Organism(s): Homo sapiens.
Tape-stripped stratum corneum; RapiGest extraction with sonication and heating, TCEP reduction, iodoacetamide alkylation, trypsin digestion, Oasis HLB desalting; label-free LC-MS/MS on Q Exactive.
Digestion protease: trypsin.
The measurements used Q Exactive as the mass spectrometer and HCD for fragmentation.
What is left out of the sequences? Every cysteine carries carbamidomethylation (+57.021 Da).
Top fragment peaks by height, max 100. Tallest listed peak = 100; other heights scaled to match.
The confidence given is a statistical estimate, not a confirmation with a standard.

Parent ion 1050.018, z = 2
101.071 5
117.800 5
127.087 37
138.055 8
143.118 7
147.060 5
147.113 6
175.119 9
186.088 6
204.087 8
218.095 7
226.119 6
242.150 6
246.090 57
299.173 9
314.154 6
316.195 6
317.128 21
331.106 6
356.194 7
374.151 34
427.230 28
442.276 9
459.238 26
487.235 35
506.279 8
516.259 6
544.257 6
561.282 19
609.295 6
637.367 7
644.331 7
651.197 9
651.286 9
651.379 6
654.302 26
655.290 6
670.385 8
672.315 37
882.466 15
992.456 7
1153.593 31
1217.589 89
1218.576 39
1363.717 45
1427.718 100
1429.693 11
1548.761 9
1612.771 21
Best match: (carb)-AMAGLGQPLPQEELDAM(ox)IR
Reliability: very likely
Lower-ranked matches: nothing close
Calculated mass: 2098.0187 Da
Share of listed intensity explained: 75%
Backbone bonds with an ion: 10 of 18
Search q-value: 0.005
Source protein: Calmodulin-like protein 5 (CALML5, Q9NZT1)
Protein positions: 106-124
Protein's organism: Homo sapiens
What each peak is: 175.119 [y1]; 506.279 [y4]; 992.456 [y8]; 1217.589 [y10]; 609.295 [y10(2+)]; 1427.718 [y12]; 246.090 [b2]; 317.128 [b3]; 374.151 [b4]; 487.235 [b5]; 544.257 [b6]; 672.315 [b7]; 882.466 [b9]; 442.276 [y4-64]; 670.385 [y6-64]; 1153.593 [y10-64]; 1363.717 [y12-64]; 654.302 [b7-18]; 655.290 [b7-17]; 1218.576 [b12-18]; 218.095 [a2]; 459.238 [a5]; 516.259 [a6]; 186.088 [internal GQ]; 226.119 [internal QP]; 242.150 [internal AGL]; 299.173 [internal LGQ]; 356.194 [internal GLGQ]; 101.071 [Q immonium]